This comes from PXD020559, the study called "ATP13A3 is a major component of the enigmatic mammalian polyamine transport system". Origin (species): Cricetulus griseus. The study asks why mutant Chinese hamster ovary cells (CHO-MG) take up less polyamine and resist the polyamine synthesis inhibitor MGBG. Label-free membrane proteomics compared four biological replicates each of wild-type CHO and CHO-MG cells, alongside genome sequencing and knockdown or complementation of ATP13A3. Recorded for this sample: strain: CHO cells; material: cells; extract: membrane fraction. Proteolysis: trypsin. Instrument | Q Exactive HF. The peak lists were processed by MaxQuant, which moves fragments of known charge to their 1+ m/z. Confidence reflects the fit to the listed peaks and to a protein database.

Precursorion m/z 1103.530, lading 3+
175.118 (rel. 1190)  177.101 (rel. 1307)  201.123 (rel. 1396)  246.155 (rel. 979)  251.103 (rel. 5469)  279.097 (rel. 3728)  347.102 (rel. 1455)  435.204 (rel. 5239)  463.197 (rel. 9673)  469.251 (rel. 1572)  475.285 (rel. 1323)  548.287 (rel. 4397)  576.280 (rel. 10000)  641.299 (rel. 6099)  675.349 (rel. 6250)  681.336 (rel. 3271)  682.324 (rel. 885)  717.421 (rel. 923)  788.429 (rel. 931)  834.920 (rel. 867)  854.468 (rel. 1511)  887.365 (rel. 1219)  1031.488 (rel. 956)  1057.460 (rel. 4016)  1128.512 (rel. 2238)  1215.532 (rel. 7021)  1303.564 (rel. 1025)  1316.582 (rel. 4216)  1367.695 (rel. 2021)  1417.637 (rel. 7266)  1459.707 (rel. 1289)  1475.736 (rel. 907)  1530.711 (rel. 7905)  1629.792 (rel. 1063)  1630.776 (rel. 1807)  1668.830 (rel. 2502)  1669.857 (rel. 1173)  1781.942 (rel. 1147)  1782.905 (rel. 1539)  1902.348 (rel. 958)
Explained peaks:
475.285 → y4+
717.421 → y6+ +LE
854.468 → y7+ +H
1367.695 → y12+
1668.830 → y15+ +SDV
834.920 → y15++
1781.942 → y16+ +L
279.097 → b2+ +DY
1417.637 → b25++
675.349 → y12-H2O++
251.103 → a2+
347.102 → C[Carbamidomethyl]DA internal
Interpretation: DYLSGFQEQC[Carbamidomethyl]DAILSDVNSALQHLESLQK
Conf.: 60%